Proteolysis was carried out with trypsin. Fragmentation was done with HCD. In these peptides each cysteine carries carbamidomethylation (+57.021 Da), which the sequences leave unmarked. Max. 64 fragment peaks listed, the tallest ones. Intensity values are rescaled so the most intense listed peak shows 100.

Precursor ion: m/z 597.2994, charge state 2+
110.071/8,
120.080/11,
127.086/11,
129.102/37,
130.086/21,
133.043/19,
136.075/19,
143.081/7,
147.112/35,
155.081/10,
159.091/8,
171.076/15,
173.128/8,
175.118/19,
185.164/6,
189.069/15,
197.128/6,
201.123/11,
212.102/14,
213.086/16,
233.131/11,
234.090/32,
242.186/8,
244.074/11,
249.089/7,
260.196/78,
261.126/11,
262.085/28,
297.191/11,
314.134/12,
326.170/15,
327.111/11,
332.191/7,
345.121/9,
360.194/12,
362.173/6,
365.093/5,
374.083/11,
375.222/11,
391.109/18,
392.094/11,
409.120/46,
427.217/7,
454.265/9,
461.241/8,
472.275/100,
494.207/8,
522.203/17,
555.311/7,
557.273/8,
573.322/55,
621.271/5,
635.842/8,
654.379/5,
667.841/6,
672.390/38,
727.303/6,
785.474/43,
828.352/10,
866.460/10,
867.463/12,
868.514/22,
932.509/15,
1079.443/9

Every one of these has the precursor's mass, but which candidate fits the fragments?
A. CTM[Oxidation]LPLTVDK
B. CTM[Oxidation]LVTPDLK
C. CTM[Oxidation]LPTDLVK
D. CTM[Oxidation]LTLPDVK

B (CTM[Oxidation]LVTPDLK). The number of matched b and y ions is 7 for A, 12 for B, 7 for C and 7 for D.

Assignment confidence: firm, 99%
Ions assigned: 147.112 [y(1)+], 260.196 [y(2)+], 375.222 [y(3)+], 472.275 [y(4)+], 573.322 [y(5)+], 672.390 [y(6)+], 785.474 [y(7)+], 932.509 [y(8)+], 262.085 [b(2)+], 409.120 [b(3)+], 522.203 [b(4)+], 621.271 [b(5)+], 129.102 [y(1)-H2O+], 130.086 [y(1)-NH3+], 242.186 [y(2)-H2O+], 454.265 [y(4)-H2O+], 555.311 [y(5)-H2O+], 654.379 [y(6)-H2O+], 868.514 [y(8)-CH4SO+], 244.074 [b(2)-H2O+], 345.121 [b(3)-CH4SO+], 391.109 [b(3)-H2O+], 557.273 [b(5)-CH4SO+], 133.043 [a(1)+], 234.090 [a(2)+], 494.207 [a(4)+], 173.128 [int. VT-CO], 201.123 [int. VT], 213.086 [int. PD], 233.131 [int. M[Oxidation]L-CO], 249.089 [int. TM[Oxidation]], 261.126 [int. M[Oxidation]L], 314.134 [int. TPD], 326.170 [int. PDL], 360.194 [int. M[Oxidation]LV], 362.173 [int. TM[Oxidation]L], 427.217 [int. TPDL], 461.241 [int. TM[Oxidation]LV]